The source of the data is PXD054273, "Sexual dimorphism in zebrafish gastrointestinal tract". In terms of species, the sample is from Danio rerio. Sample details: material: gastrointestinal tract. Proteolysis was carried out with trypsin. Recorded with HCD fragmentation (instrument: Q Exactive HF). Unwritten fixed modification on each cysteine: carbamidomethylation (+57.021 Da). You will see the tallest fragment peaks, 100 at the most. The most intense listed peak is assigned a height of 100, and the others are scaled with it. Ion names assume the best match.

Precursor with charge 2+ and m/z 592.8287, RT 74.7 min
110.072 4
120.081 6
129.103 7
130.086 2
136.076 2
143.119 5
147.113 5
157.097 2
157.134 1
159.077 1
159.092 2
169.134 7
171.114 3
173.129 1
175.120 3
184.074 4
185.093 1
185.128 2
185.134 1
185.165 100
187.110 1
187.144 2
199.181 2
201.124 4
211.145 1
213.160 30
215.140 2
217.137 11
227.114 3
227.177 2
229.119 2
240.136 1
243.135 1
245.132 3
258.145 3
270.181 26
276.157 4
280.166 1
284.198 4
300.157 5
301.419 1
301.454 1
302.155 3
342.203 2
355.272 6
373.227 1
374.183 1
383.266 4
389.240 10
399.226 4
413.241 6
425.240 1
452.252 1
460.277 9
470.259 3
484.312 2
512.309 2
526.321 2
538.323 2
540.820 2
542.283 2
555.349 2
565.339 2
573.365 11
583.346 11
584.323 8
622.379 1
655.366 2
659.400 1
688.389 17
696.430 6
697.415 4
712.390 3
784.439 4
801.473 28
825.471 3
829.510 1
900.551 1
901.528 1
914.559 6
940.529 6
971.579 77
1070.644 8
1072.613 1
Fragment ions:
227.114	y2
374.183	y3
584.323	y5
697.415	y6
784.439	y7
940.529	y9
245.132	b2
302.155	b3
217.137	a2
110.072	imm. H
120.081	imm. F
Suggested sequence: IMGVSLPLFHA
Posterior probability: 80%
Other possibilities: other - 20%
Measured neutral mass: 1183.643 Da